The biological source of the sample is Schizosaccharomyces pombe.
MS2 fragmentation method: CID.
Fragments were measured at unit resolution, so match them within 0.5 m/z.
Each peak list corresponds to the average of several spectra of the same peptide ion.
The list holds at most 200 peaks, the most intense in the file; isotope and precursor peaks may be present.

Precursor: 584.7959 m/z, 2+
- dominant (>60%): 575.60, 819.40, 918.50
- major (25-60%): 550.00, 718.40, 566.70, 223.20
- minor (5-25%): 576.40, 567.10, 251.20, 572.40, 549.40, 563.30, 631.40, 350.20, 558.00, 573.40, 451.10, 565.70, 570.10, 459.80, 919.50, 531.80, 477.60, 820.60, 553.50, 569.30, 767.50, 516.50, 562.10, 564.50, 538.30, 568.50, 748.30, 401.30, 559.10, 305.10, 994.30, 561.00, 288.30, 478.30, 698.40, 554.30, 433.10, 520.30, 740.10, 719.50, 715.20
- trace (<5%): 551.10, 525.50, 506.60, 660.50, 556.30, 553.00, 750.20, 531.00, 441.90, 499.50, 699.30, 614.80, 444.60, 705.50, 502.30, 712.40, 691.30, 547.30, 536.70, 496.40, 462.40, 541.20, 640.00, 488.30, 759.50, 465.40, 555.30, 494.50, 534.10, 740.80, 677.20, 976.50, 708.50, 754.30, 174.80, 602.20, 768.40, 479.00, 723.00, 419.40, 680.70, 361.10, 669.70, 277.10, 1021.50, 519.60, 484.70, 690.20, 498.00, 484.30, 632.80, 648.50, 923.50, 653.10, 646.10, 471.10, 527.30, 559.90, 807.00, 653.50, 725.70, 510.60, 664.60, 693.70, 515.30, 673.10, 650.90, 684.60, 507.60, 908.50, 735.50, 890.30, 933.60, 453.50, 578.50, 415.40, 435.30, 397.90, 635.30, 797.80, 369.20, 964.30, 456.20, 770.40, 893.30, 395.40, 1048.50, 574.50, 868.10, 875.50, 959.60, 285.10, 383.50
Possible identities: {"SYVTSDDLLR": "99%"}
Chemical formula: C50H81N13O19
Protein: Alpha-actinin-like protein 1 (ain1, O13728)
Position in protein: 573-582
Organism: Schizosaccharomyces pombe
Stretches of unproven order: S1-Y2, L9-R10
Peaks accounted for: 575.60 parent-H2O++ | 819.40 y7+ | 918.50 y8+ | 718.40 y6+ | 223.20 a2+ | 251.20 b2+ | 631.40 y5+ | 350.20 b3+ | 451.10 b4+ | 459.80 y8++ | 919.50 y8+ M+1 | 820.60 y7+ M+1 | 538.30 b5+ | 401.30 y3+ | 288.30 y2+ | 520.30 b5-H2O+ | 719.50 y6+ M+1 | 976.50 b9-H2O+ | 635.30 b6-H2O+